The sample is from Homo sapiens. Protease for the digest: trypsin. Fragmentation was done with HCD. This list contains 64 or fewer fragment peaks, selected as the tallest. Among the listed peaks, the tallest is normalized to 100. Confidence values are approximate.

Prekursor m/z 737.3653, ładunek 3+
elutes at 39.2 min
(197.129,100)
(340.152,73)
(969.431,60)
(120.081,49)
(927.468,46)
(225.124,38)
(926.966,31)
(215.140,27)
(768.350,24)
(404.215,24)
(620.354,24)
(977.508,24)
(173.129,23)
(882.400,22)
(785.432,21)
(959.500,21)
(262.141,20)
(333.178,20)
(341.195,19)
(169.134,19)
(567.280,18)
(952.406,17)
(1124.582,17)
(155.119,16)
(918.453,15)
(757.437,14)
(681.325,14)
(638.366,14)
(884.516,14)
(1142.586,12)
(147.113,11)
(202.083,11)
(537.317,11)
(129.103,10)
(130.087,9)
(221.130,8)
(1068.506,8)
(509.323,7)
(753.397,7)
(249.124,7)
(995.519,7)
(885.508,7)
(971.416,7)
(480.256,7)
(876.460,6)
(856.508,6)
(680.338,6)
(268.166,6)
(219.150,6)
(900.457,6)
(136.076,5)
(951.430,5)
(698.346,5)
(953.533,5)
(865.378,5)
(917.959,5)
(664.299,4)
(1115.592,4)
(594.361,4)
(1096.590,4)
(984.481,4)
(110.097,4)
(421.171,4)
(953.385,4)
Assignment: [Acetyl]-SLDPSRPVTFVSNSNYAADK [99%]
Formula: C96H148N26O34
Error: +4.0 ppm
Matched intensity: 79%
Protein's organism: Homo sapiens
Order taken from the database: S1-L2, P4-R6, P7-T9
Annotated peaks: 197.129 [int(PV)] | 340.152 [b3-H2O] | 969.431 [y9] | 120.081 [imm. F] | 927.468 [y17²⁺+i] | 225.124 [b2-H2O] | 926.966 [y17²⁺] | 215.140 [a2] | 768.350 [y7] | 404.215 [y4] | 977.508 [b9-H2O] | 882.400 [y8] | 262.141 [y2] | 333.178 [y3] | 341.195 [int(PSR)] | 169.134 [int(PV-CO)] | 567.280 [y5] | 952.406 [y9-NH3] | 1124.582 [b10-H2O] | 918.453 [y17-NH3²⁺] | 681.325 [y6] | 638.366 [int(PSRPVT)] | 1142.586 [b10] | 147.113 [y1] | 202.083 [int(SN)] | 537.317 [int(PSRPV)] | 129.103 [y1-H2O] | 130.087 [y1-NH3] | 221.130 [int(TF-CO)] | 1068.506 [y10] | 249.124 [int(TF)] | 995.519 [b9] | 876.460 [b8-H2O] | 680.338 [b6-H2O] | 136.076 [imm. Y] | 698.346 [b6] | 865.378 [y8-NH3] | 917.959 [y17-H2O²⁺] | 664.299 [y6-NH3] | 984.481 [y18²⁺] | 421.171 [int(YAAD)]